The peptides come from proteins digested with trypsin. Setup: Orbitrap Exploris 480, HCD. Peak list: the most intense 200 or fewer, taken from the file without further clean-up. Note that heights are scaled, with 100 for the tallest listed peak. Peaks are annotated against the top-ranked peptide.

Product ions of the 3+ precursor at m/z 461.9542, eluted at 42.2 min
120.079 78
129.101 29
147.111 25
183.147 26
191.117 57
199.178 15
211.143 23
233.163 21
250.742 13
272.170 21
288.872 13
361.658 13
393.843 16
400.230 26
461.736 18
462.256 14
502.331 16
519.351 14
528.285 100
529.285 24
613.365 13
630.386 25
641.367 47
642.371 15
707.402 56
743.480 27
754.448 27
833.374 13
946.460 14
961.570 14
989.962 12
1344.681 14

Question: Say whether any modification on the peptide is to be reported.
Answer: Modifications to report: none.

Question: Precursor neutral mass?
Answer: 1382.841 Da = 3 × (m/z − 1.00728).

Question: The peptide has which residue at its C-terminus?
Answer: It is arginine (R).

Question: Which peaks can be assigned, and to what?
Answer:
mz,ion
272.170,y(2)
400.230,y(3)
528.285,y(4)
641.367,y(5)
754.448,y(6)
502.331,b(4)
630.386,b(5)
743.480,b(6)
613.365,b(5)-NH3
120.079,immonium F
529.285,y(4) isotope
642.371,y(5) isotope

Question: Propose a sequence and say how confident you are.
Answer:
1) KLFLQILQQPR - near certain

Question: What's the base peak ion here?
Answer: m/z 528.285 is identified as y(4), representing the last 4 residues (QQPR), charge 1+.

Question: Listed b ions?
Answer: b4, b5 and b6.

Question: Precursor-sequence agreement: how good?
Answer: theoretical_mz=461.9539; error=+0.7 ppm.